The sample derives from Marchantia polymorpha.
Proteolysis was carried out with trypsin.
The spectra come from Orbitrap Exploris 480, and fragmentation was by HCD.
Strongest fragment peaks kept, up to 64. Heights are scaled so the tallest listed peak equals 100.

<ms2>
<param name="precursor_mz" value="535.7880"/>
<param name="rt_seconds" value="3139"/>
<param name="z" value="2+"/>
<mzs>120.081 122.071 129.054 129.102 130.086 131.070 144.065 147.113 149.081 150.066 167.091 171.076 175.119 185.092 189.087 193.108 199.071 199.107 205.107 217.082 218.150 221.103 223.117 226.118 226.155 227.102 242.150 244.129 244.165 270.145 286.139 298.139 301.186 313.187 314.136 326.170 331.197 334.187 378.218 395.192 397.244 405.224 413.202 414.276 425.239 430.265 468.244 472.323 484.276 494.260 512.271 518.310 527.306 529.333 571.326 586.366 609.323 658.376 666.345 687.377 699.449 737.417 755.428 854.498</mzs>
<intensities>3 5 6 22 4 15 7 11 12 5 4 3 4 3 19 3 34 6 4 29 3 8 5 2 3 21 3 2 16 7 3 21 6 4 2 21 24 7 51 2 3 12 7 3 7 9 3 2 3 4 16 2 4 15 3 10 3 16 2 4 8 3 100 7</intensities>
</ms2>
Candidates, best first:
1. DTVPEVVSPK	very strong
Formula: C47H79N11O17
Monoisotopic mass: 1069.5655 Da
Precursor error: -3.8 ppm
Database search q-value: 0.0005
Protein's organism: Marchantia polymorpha
Peak assignments: {"129.102": "y1-H2O", "130.086": "y1-NH3", "147.113": "y1", "185.092": "int. SP", "189.087": "a2", "199.071": "b2-H2O", "199.107": "int. PE-CO", "217.082": "b2", "226.155": "y2-H2O", "227.102": "int. PE", "244.165": "y2", "298.139": "b3-H2O", "313.187": "y3-H2O", "326.170": "int. VPE", "331.197": "y3", "378.218": "y7^2+", "395.192": "b4-H2O", "413.202": "b4", "425.239": "int. VPEV", "430.265": "y4", "512.271": "int. PEVVS", "529.333": "y5", "609.323": "int. PEVVSP", "658.376": "y6", "737.417": "y7-H2O", "755.428": "y7", "854.498": "y8"}